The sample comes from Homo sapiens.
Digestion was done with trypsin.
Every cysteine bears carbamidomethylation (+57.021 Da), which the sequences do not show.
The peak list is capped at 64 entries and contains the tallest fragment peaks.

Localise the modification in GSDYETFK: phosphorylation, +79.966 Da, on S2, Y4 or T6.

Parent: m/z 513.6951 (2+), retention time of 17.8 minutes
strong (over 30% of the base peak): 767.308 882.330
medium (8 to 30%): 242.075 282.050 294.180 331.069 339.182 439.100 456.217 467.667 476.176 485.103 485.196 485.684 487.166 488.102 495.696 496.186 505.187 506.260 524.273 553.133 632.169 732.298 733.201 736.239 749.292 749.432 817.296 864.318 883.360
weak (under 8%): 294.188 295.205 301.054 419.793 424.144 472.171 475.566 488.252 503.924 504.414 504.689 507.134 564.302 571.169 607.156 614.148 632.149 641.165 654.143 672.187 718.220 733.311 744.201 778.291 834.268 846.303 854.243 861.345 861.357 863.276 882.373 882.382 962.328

ion(s): y5 at 767.308 and y6 at 882.330 | fits: Y4 | does not fit: S2. For y4 at 524.273 and b5 at 632.169, Y4 gives a match and placement on T6 gives none. The modification is on Y4: GSDY[Phospho]ETFK.

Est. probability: 99%
Labelled peaks: 294.180 = y2, 524.273 = y4, 767.308 = y5, 882.330 = y6, 632.169 = b5, 733.201 = b6, 506.260 = y4-18, 749.292 = y5-18, 864.318 = y6-18, 476.176 = y7-18(2+), 242.075 = b3-18, 485.103 = b4-18, 614.148 = b5-18, 504.689 = parent-18(2+), 505.187 = parent-17(2+)